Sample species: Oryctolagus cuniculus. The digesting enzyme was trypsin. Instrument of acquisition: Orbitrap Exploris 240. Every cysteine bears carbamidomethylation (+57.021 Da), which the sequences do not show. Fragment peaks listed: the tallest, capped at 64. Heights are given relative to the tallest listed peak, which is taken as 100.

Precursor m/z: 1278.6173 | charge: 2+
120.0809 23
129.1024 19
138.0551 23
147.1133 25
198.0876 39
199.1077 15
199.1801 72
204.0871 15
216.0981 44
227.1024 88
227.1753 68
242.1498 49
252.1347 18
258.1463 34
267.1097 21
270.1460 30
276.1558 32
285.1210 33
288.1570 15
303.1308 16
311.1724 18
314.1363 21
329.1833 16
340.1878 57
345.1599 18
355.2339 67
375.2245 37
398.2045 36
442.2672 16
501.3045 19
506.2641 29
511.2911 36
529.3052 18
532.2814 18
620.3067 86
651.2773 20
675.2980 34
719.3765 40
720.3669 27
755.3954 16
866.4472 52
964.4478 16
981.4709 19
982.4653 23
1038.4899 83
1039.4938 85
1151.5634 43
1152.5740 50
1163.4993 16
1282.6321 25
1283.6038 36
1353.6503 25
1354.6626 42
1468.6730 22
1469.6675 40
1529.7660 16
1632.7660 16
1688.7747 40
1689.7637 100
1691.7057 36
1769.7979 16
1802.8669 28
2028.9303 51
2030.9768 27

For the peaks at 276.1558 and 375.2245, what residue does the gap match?
The match is valine (V): gap 99.0687, residue mass 99.0684.

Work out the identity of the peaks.
147.1133: y1 +K
276.1558: y2 +E
375.2245: y3 +V
506.2641: y4 +M
620.3067: y5 +N
719.3765: y6 +V
866.4472: y7 +F
981.4709: y8 +D
1038.4899: y9 +G
1282.6321: y11 +ML
1353.6503: y12 +A
1468.6730: y13 +D
1688.7747: y15 +GY
227.1753: b2 +IL
355.2339: b3 +Q
442.2672: b4 +S
529.3052: b5 +S
755.3954: b7 +PE
129.1024: y1-H2O
258.1463: y2-H2O
964.4478: y8-NH3
511.2911: b5-H2O
199.1801: a2
501.3045: a5
198.0876: int QS-H2O
199.1077: int PE-CO
216.0981: int QS
227.1024: int PE
242.1498: int LQ
285.1210: int QSS-H2O
303.1308: int QSS
311.1724: int LQS-H2O
314.1363: int SPE
329.1833: int LQS
340.1878: int PEI
345.1599: int VNM
675.2980: int PEIGYD
120.0809: F immonium
1039.4938: y9 13C
1354.6626: y12 13C

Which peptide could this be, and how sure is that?
- ILQSSPEIGYDAMLGDFVNMVEK [99%]

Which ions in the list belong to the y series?
y1, y2, y3, y4, y5, y6, y7, y8, y9, y11, y12, y13 and y15.

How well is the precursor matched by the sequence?
The computed m/z is 1278.6217; the error is therefore -3.4 ppm.

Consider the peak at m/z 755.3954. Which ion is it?
The m/z 755.3954 peak is b7, meaning the first 7 residues (ILQSSPE), charge 1+.

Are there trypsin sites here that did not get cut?
Count: 0.